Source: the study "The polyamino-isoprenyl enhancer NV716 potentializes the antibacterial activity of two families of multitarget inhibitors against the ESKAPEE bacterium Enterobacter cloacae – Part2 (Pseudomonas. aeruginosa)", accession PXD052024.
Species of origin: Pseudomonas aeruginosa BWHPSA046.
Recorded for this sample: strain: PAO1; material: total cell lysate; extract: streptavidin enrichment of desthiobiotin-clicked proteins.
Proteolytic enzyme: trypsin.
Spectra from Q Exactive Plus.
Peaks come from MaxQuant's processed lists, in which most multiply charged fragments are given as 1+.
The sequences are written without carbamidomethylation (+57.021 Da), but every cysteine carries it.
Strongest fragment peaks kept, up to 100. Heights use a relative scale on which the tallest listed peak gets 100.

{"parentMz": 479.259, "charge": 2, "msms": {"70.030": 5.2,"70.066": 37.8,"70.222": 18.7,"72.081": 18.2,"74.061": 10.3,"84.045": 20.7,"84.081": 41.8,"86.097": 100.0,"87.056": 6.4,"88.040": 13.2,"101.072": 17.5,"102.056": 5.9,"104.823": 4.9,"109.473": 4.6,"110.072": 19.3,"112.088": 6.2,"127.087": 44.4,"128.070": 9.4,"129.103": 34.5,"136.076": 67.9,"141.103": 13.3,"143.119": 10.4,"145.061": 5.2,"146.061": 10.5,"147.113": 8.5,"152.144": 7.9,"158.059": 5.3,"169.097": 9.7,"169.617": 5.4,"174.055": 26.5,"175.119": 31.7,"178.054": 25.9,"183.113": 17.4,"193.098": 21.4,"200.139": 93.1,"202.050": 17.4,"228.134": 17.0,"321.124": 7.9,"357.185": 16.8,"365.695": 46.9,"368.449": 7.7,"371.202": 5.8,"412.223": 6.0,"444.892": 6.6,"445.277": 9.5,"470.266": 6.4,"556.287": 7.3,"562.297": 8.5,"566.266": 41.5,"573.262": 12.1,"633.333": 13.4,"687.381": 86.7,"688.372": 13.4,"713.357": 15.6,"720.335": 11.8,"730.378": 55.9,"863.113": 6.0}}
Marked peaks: 175.119 (y1); 562.297 (y4); 633.333 (y5); 730.378 (y6); 365.695 (y6++); 228.134 (b2); 713.357 (y6-NH3); 357.185 (y6-NH3++); 87.056 (a1); 200.139 (a2); 70.066 (Imm-P); 74.061 (Imm-T); 86.097 (Imm-L/I); 88.040 (Imm-D); 112.088 (Imm-R-NH3)
Assignment: NLPADK[Carbamyl]TR
ID confidence: good
Molecular formula: C39H68N14O14
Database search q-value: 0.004
Organism: Pseudomonas aeruginosa
Precursor neutral mass: 956.503 Da
Residues the ladder does not order: N1-L2, D5-T7